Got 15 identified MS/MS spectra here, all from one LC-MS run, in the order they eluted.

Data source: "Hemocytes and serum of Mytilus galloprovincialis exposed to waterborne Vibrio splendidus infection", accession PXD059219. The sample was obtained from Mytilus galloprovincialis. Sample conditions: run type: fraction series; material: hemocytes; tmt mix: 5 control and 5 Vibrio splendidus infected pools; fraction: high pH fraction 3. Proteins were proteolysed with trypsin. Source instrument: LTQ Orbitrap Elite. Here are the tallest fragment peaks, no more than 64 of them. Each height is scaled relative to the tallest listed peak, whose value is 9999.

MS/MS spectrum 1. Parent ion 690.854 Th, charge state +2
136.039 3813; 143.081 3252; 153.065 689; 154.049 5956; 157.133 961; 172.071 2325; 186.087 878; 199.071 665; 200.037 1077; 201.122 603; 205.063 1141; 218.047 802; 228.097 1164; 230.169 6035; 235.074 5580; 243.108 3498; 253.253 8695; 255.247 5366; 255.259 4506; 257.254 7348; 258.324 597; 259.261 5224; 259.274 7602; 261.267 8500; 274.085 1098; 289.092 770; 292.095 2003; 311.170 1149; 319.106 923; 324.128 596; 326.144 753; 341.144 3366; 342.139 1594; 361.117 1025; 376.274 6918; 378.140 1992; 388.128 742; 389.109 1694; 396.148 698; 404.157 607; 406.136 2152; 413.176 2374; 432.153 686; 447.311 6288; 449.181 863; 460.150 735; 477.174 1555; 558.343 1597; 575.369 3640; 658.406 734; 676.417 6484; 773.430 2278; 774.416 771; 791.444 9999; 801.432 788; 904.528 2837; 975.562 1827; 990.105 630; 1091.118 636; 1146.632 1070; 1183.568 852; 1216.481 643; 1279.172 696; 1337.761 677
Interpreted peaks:
y1 +K[TMT6plex]: 376.274
y2 +A: 447.311
y3 +Q: 575.369
y4 +T: 676.417
y5 +D: 791.444
y6 +I: 904.528
y7 +A: 975.562
y9 +GN: 1146.632
b2 +SM[Oxidation]: 235.074
b3 +G: 292.095
b4 +N: 406.136
b5 +A: 477.174
y3-NH3: 558.343
y4-H2O: 658.406
y5-H2O: 773.430
y5-NH3: 774.416
b3-CH4SO: 228.097
b3-H2O: 274.085
b4-CH4SO: 342.139
b4-H2O: 388.128
b4-NH3: 389.109
b5-CH4SO: 413.176
b5-NH3: 460.150
a4: 378.140
a5: 449.181
internal GNA: 243.108
internal M[Oxidation]GN: 319.106
cleaved tag: 230.169
Candidate peptides:
  SM[Oxidation]GNAIDTQAK[TMT6plex]	0.99
PTMs: oxidation on M2 and a TMT 6/10/11-plex tag on K11 | Chemical formula: C53[13C]4H98N15[15N]O21S

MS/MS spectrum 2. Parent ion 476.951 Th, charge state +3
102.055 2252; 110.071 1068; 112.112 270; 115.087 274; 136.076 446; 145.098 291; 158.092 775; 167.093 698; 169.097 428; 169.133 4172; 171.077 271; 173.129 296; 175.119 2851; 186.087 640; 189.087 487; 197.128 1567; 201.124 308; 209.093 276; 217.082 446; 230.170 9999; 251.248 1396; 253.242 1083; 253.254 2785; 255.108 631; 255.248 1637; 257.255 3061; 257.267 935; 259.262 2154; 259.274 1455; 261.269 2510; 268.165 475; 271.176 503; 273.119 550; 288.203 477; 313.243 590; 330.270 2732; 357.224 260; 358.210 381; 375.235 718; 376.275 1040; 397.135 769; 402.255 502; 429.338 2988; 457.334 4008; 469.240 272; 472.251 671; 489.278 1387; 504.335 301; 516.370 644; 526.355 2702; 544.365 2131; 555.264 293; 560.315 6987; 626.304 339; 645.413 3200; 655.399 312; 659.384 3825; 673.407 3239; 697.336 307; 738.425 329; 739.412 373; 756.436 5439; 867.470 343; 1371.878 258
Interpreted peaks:
y1 +R: 175.119
y2 +L: 288.203
y3 +S: 375.235
y4 +N: 489.278
y5 +A: 560.315
y6 +V: 659.384
y7 +P: 756.436
b2 +K[TMT6plex]V: 457.334
b3 +S: 544.365
b4 +E: 673.407
y1-NH3: 158.092
y2-NH3: 271.176
y3-H2O: 357.224
y3-NH3: 358.210
y4-NH3: 472.251
y7-H2O: 738.425
y7-NH3: 739.412
y8-H2O: 867.470
b3-H2O: 526.355
b4-H2O: 655.399
a1: 330.270
a2: 429.338
a3: 516.370
a4: 645.413
internal PV-CO: 169.133
internal SL-CO: 173.129
internal AN: 186.087
internal SE-CO: 189.087
internal PV: 197.128
internal SL: 201.124
internal SE: 217.082
internal ANS-H2O: 255.108
internal PVA: 268.165
internal ANS: 273.119
internal PVANS: 469.240
imm. E: 102.055
cleaved tag: 230.170
Candidate peptides:
  K[TMT6plex]VSEPVANSLR	0.90
  [TMT6plex]-KVSEPVANSLR	0.05
PTMs: a TMT 6/10/11-plex tag on K1 | Chemical formula: C59[13C]4H110N17[15N]O19

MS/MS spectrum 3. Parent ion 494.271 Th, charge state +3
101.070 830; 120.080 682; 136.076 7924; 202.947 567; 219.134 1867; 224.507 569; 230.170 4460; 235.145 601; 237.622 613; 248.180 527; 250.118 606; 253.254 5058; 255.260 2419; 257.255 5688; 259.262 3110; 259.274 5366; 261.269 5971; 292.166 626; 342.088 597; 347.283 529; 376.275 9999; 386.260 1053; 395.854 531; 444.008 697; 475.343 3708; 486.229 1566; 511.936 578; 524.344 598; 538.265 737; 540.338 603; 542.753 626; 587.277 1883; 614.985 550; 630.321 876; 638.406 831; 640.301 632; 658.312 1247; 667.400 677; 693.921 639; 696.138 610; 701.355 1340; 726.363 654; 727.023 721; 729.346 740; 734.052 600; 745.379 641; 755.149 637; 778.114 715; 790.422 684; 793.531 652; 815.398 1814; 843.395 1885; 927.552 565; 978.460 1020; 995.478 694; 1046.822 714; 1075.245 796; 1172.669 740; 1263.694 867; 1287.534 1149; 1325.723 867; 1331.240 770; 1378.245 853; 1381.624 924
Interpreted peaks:
y1 +K[TMT6plex]: 376.275
y2 +V: 475.343
y3 +Y: 638.406
b4: 486.229
b5 +T: 587.277
b6 +A: 658.312
b7 +A: 729.346
b8 +N: 843.395
b2-NH3++: 120.080
b6-H2O: 640.301
a6: 630.321
a7: 701.355
a8: 815.398
imm. Y: 136.076
cleaved tag: 230.170
Candidate peptides:
  VRDDTAANYVK[TMT6plex]	0.99
PTMs: a TMT 6/10/11-plex tag on K11 | Chemical formula: C61[13C]4H106N17[15N]O21

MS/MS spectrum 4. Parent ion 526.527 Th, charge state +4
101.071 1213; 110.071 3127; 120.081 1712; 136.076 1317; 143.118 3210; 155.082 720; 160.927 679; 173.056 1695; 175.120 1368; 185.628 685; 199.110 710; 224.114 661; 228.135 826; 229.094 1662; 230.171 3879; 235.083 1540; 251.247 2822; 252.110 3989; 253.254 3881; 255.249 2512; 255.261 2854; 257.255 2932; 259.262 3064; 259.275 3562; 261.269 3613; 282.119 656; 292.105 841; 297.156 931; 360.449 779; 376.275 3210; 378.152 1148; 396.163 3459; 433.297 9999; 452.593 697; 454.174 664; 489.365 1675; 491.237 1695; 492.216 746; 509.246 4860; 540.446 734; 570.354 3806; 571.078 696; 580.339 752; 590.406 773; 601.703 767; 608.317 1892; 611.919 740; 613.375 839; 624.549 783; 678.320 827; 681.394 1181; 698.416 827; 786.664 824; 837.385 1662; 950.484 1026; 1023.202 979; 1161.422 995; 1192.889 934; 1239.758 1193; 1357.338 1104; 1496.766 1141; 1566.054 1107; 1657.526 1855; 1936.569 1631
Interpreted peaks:
y1 +K[TMT6plex]: 376.275
y2 +G: 433.297
y3 +H: 570.354
y4 +Q: 698.416
b2 +NH: 252.110
b4 +GS: 396.163
b5 +L: 509.246
b6 +V: 608.317
b9 +GDG: 837.385
y4-NH3: 681.394
b2-NH3: 235.083
b3-NH3: 292.105
b4-H2O: 378.152
b5-H2O: 491.237
b5-NH3: 492.216
a2: 224.114
internal HGS: 282.119
imm. Q: 101.071
imm. H: 110.071
cleaved tag: 230.171
Candidate peptides:
  NHGSLVGDGIINNNQHGK[TMT6plex]	0.99
PTMs: a TMT 6/10/11-plex tag on K18 | Chemical formula: C85[13C]4H144N29[15N]O29

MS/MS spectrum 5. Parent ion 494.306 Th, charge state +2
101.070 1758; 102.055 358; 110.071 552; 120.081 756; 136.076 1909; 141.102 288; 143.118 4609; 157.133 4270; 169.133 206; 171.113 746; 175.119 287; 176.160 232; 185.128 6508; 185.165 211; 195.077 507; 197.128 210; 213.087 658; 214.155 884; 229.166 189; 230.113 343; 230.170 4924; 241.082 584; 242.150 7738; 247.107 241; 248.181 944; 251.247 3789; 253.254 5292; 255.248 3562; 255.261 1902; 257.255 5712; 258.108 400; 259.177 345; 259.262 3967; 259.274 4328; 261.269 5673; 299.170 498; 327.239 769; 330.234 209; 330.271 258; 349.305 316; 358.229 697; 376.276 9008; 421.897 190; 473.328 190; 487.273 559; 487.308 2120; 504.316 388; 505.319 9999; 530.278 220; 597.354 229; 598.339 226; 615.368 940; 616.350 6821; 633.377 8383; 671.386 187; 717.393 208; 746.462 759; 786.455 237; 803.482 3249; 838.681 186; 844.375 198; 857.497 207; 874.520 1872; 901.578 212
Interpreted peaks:
y1 +K[TMT6plex]: 376.276
y2 +E: 505.319
y3 +Q: 633.377
y4 +L: 746.462
y5 +G: 803.482
y6 +A: 874.520
b2 +IA: 185.128
b3 +G: 242.150
y2-H2O: 487.308
y3-H2O: 615.368
y3-NH3: 616.350
y5-NH3: 786.455
y6-NH3: 857.497
a2: 157.133
a3: 214.155
internal GL-CO: 143.118
internal GL: 171.113
internal QE-CO: 230.113
internal QE: 258.108
internal GLQ: 299.170
imm. Q: 101.070
imm. E: 102.055
cleaved tag: 230.170
Candidate peptides:
  IAGLQEK[TMT6plex]	0.99
PTMs: a TMT 6/10/11-plex tag on K7 | Chemical formula: C41[13C]4H79N10[15N]O13

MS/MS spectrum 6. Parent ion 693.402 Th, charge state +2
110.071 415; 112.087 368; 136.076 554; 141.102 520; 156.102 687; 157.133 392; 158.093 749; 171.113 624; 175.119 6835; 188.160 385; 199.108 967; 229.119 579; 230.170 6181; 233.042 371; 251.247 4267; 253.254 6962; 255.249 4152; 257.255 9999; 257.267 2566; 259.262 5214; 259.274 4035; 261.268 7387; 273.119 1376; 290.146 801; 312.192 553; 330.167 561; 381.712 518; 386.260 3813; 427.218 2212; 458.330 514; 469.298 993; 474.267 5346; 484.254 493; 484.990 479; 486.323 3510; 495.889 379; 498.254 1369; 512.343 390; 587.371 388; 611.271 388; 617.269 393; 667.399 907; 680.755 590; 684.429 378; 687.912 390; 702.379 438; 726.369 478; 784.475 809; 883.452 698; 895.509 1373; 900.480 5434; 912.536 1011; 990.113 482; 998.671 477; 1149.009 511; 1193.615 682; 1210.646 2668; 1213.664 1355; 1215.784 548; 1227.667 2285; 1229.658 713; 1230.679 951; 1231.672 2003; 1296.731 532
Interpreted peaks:
y1 +R: 175.119
y2 +D: 290.146
y4 +AI: 474.267
y6 +LD: 702.379
y8 +PT: 900.480
b2 +QK[TMT6plex]: 486.323
b4 +PT: 684.429
b6 +LD: 912.536
y1-NH3: 158.093
y2-NH3: 273.119
y8-NH3: 883.452
b2-NH3: 469.298
b4-NH3: 667.399
b6-NH3: 895.509
a2: 458.330
internal PTL: 312.192
internal TLD: 330.167
internal PTLD: 427.218
internal PTLDA: 498.254
imm. R-NH3: 112.087
cleaved tag: 230.170
Candidate peptides:
  QK[TMT6plex]PTLDAIDR	0.99
PTMs: a TMT 6/10/11-plex tag on K2 | Chemical formula: C57[13C]4H105N16[15N]O19

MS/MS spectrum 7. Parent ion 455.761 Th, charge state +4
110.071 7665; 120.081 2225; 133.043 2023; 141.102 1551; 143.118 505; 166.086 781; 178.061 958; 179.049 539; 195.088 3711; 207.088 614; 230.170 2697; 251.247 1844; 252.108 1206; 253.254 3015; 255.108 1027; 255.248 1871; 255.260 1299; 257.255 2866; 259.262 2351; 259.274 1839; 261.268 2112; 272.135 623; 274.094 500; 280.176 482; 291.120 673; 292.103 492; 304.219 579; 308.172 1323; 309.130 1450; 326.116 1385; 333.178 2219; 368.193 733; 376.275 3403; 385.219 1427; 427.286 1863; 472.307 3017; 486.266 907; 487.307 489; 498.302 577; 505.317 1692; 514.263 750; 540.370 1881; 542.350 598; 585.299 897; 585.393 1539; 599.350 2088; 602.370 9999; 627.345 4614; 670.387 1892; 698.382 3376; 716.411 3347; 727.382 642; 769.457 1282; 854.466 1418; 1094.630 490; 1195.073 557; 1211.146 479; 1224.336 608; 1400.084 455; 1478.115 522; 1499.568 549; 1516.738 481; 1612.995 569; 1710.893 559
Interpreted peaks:
y1 +K[TMT6plex]: 376.275
y2 +E: 505.317
y3 +P: 602.370
y4 +N: 716.411
b3 +LDR: 385.219
b4 +L: 498.302
b5 +E: 627.345
b6 +A: 698.382
y2-H2O: 487.307
b3-NH3: 368.193
a5: 599.350
a6: 670.387
internal IGH: 308.172
internal GHN: 309.130
internal DRLE: 514.263
imm. H: 110.071
cleaved tag: 230.170
Candidate peptides:
  LDRLEAVIGHNPEK[TMT6plex]	0.99
PTMs: a TMT 6/10/11-plex tag on K14 | Chemical formula: C77[13C]4H135N22[15N]O24

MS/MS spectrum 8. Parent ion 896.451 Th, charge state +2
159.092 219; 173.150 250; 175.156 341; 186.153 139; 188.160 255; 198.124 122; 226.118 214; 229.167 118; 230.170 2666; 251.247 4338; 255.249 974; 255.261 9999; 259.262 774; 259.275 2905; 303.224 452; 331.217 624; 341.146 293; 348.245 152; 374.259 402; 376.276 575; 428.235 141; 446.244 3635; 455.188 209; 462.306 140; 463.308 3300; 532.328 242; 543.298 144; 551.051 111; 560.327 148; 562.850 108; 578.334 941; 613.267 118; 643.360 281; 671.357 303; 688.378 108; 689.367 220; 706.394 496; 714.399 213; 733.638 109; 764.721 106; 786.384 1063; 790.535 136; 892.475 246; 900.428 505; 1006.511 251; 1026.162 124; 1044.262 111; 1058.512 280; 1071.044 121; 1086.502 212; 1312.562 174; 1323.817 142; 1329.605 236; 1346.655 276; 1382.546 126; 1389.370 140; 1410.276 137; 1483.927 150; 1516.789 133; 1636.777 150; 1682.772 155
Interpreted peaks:
y1 +K[TMT6plex]: 376.276
y2 +S: 463.308
y3 +N[Deamidated]: 578.334
y4 +Q: 706.394
y5 +W: 892.475
y6 +N: 1006.511
y9 +PQD: 1346.655
b1 +[TMT6plex]-T: 331.217
b2 +D: 446.244
b3 +P: 543.298
b4 +Q: 671.357
b5 +D: 786.384
b6 +N: 900.428
b7 +W: 1086.502
y3-H2O: 560.327
y4-H2O: 688.378
y4-NH3: 689.367
b2-H2O: 428.235
b9-NH3: 1312.562
a1: 303.224
a4: 643.360
a7: 1058.512
internal DPQ: 341.146
internal PQDN: 455.188
imm. W: 159.092
cleaved tag: 230.170
Candidate peptides:
  [TMT6plex]-TDPQDNWQN[Deamidated]SK[TMT6plex]	0.99
PTMs: a TMT 6/10/11-plex tag on the N-terminus, deamidation on N9 and a TMT 6/10/11-plex tag on K11 | Chemical formula: C71[13C]8H120N18[15N]2O27

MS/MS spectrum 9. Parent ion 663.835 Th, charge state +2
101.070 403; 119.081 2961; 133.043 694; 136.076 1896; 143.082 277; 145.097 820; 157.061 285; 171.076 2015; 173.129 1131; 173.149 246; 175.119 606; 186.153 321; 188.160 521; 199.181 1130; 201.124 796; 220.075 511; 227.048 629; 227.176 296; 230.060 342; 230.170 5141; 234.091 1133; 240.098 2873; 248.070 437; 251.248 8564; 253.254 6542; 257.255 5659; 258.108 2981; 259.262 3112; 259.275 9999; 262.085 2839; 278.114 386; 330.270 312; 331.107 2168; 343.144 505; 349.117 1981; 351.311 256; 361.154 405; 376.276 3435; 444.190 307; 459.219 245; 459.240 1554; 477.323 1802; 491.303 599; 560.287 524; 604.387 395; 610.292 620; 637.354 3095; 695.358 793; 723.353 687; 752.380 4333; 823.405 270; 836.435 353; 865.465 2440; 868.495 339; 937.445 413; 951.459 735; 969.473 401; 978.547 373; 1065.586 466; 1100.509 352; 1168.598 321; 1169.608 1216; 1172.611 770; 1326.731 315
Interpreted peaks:
y1 +K[TMT6plex]: 376.276
y2 +T: 477.323
y3 +C[Carbamidomethyl]: 637.354
y4 +D: 752.380
y5 +L: 865.465
y6 +L: 978.547
y7 +S: 1065.586
b2 +TC[Carbamidomethyl]: 262.085
b3 +S: 349.117
b3-H2O: 331.107
b4-H2O: 444.190
a2: 234.091
internal C[Carbamidomethyl]SL-H2O: 343.144
internal C[Carbamidomethyl]SL: 361.154
imm. C(cam): 133.043
cleaved tag: 230.170
Candidate peptides:
  TC[Carbamidomethyl]SLLDC[Carbamidomethyl]TK[TMT6plex]	0.99
PTMs: carbamidomethylation on C2, carbamidomethylation on C7 and a TMT 6/10/11-plex tag on K9 | Chemical formula: C51[13C]4H96N13[15N]O19S2

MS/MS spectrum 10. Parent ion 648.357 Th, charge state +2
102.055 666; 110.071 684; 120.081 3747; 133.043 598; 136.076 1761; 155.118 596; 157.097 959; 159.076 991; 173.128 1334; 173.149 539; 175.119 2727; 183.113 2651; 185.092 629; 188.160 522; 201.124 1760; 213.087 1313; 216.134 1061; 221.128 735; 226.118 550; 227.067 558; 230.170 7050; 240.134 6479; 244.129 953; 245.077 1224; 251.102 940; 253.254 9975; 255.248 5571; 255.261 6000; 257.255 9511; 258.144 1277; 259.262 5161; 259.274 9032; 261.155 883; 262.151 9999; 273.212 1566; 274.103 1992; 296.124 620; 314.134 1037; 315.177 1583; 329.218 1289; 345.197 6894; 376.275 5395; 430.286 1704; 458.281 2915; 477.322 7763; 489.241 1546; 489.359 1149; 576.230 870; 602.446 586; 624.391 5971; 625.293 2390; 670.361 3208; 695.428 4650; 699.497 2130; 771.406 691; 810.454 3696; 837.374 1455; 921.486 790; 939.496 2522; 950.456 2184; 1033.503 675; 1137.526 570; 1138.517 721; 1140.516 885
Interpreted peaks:
y1 +K[TMT6plex]: 376.275
y2 +T: 477.322
y3 +F: 624.391
y4 +A: 695.428
y5 +D: 810.454
y6 +E: 939.496
b2 +LS: 201.124
b3 +G: 258.144
y6-H2O: 921.486
b2-H2O: 183.113
b3-H2O: 240.134
a2: 173.128
internal SGV-H2O: 226.118
internal SGV: 244.129
imm. E: 102.055
imm. F: 120.081
cleaved tag: 230.170
Candidate peptides:
  LSGVEDAFTK[TMT6plex]	0.99
PTMs: a TMT 6/10/11-plex tag on K10 | Chemical formula: C55[13C]4H95N12[15N]O19

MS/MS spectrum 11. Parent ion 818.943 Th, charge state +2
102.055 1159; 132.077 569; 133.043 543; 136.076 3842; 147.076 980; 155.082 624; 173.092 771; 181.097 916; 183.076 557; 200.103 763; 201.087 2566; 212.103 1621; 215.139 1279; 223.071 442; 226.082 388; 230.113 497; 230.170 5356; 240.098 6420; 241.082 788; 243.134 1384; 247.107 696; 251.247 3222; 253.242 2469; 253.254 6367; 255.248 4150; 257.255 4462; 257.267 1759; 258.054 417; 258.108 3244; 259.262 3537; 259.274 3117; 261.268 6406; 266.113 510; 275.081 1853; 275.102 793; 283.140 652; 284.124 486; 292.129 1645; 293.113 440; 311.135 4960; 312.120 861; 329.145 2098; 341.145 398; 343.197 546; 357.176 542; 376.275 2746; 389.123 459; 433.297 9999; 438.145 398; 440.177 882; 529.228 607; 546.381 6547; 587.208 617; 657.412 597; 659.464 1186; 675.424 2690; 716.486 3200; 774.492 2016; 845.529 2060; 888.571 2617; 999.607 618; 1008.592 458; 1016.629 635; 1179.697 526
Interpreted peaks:
y1 +K[TMT6plex]: 376.275
y2 +G: 433.297
y3 +I: 546.381
y4 +L: 659.464
y5 +G: 716.486
y7 +AT: 888.571
y8 +Q: 1016.629
y9 +Y: 1179.697
b2 +EQ: 258.108
b3 +A: 329.145
y8-NH3: 999.607
b2-H2O: 240.098
b2-NH3: 241.082
b3-H2O: 311.135
b3-NH3: 312.120
b4-H2O: 440.177
a1: 102.055
a2: 230.113
internal AT-H2O: 155.082
internal AT: 173.092
internal AE-H2O: 183.076
internal QA: 200.103
internal AE: 201.087
internal EY-H2O: 275.102
internal YQ: 292.129
internal EY: 293.113
internal ATGL: 343.197
imm. Y: 136.076
cleaved tag: 230.170
Candidate peptides:
  EQAEYQATGLIGK[TMT6plex]	0.99
PTMs: a TMT 6/10/11-plex tag on K13 | Chemical formula: C69[13C]4H118N17[15N]O24

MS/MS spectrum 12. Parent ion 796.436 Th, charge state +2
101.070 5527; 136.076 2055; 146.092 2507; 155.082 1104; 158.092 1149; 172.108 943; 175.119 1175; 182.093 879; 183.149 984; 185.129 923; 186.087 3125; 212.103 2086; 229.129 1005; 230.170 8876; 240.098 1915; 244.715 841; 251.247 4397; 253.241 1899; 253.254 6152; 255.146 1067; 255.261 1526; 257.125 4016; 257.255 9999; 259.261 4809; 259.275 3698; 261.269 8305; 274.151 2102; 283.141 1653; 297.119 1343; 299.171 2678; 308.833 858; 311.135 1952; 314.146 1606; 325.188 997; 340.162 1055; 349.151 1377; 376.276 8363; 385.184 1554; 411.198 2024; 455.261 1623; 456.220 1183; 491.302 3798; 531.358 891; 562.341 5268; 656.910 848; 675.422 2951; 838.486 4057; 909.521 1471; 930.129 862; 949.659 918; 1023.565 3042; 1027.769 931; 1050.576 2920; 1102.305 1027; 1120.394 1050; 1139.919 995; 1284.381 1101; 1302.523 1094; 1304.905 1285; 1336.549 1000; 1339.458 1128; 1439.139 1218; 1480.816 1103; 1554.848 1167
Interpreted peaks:
y1 +K[TMT6plex]: 376.276
y2 +D: 491.302
y3 +A: 562.341
y4 +L: 675.422
y5 +Y: 838.486
y6 +A: 909.521
y6++: 455.261
y7 +N: 1023.565
b3 +AGQ: 257.125
b4 +Q: 385.184
b5 +A: 456.220
b3-NH3: 240.098
a2: 101.070
a3: 229.129
internal ALN: 299.171
internal GQQ: 314.146
internal NAY: 349.151
imm. Y: 136.076
cleaved tag: 230.170
Candidate peptides:
  AGQQALNAYLADK[TMT6plex]	0.99
PTMs: a TMT 6/10/11-plex tag on K13 | Chemical formula: C67[13C]4H115N18[15N]O22

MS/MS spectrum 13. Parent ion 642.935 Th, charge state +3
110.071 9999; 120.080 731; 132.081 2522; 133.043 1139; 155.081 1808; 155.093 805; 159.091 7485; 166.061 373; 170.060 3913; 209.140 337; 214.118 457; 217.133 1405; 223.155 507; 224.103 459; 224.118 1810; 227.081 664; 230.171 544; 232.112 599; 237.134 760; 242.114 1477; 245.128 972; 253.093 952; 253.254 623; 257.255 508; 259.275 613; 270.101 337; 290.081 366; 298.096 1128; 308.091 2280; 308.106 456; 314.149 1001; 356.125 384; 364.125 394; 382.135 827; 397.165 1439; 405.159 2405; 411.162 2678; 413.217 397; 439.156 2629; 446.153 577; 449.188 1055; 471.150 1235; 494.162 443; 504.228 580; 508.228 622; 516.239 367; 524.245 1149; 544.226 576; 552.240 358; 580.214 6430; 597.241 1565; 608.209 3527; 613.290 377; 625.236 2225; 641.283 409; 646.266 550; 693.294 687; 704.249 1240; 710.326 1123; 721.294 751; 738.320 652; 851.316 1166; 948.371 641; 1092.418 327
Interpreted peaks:
y2 +C[Carbamidomethyl]E: 308.091
y5 +C[Carbamidomethyl]VH: 704.249
y6 +F: 851.316
y7 +P: 948.371
y9 +GS: 1092.418
b5: 625.236
b6 +I: 738.320
y2-H2O: 290.081
a5: 597.241
a6: 710.326
internal PGS-H2O: 224.103
internal PGS: 242.114
internal EDH-H2O: 364.125
internal EDH: 382.135
internal C[Carbamidomethyl]VH: 397.165
internal PFC[Carbamidomethyl]: 405.159
internal GEDH: 439.156
internal PFC[Carbamidomethyl]V: 504.228
internal PFC[Carbamidomethyl]VH: 641.283
internal PGSPFC[Carbamidomethyl]: 646.266
imm. H: 110.071
imm. F: 120.080
imm. C(cam): 133.043
imm. W: 159.091
Candidate peptides:
  WGEDHIPGSPFC[Carbamidomethyl]VHC[Carbamidomethyl]E	0.99
PTMs: carbamidomethylation on C12 and carbamidomethylation on C15 | Chemical formula: C84H115N23O26S2

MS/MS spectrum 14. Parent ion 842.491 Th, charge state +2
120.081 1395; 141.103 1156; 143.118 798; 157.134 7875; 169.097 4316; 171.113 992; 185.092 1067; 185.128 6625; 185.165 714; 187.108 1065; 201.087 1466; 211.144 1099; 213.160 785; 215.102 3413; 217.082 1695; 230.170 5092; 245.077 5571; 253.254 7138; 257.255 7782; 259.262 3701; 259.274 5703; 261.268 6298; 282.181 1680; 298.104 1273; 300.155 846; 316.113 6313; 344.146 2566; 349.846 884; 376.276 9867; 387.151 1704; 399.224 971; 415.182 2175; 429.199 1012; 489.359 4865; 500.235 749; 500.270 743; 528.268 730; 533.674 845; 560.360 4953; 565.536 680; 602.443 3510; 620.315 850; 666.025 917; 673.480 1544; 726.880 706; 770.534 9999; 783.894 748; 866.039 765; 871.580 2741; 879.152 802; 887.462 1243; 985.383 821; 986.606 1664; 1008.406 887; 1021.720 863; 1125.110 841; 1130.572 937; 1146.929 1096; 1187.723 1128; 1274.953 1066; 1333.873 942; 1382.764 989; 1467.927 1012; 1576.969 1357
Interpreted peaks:
y1 +K[TMT6plex]: 376.276
y2 +I: 489.359
y3 +L: 602.443
y4 +A: 673.480
y5 +P: 770.534
y6 +T: 871.580
y7 +D: 986.606
b2 +AL: 185.128
b4 +VD: 399.224
b5 +E: 528.268
y11-H2O: 1382.764
a2: 157.134
a5: 500.270
internal PAL: 282.181
internal DEA-H2O: 298.104
internal EAV: 300.155
internal DEA: 316.113
internal VDE: 344.146
internal VDEA: 415.182
cleaved tag: 230.170
Candidate peptides:
  ALVDEAVDTPALIK[TMT6plex]	0.99
PTMs: a TMT 6/10/11-plex tag on K14 | Chemical formula: C73[13C]4H131N16[15N]O24

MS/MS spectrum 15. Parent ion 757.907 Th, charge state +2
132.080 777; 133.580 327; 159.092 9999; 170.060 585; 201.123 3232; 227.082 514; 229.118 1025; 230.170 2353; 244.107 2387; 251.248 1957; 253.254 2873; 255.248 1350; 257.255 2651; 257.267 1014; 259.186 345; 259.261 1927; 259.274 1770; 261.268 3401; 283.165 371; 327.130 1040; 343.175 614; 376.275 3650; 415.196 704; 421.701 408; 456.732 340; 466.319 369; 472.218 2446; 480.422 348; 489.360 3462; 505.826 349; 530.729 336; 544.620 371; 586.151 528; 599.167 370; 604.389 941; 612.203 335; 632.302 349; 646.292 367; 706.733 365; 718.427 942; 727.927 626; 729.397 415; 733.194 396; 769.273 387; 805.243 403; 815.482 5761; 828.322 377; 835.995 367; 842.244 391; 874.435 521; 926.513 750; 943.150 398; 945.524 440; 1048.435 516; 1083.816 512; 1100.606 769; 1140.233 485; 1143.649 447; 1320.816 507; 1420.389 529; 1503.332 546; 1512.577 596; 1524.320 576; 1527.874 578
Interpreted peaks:
y1 +K[TMT6plex]: 376.275
y2 +I: 489.360
y3 +D: 604.389
y4 +N: 718.427
y5 +P: 815.482
y8 +GVE: 1100.606
b2 +DI: 229.118
b3 +W: 415.196
b4 +G: 472.218
y6-H2O: 926.513
a2: 201.123
internal WG: 244.107
internal PND: 327.130
internal WGV: 343.175
imm. W: 159.092
cleaved tag: 230.170
Candidate peptides:
  DIWGVEPNDIK[TMT6plex]	0.99
PTMs: a TMT 6/10/11-plex tag on K11 | Chemical formula: C66[13C]4H108N15[15N]O21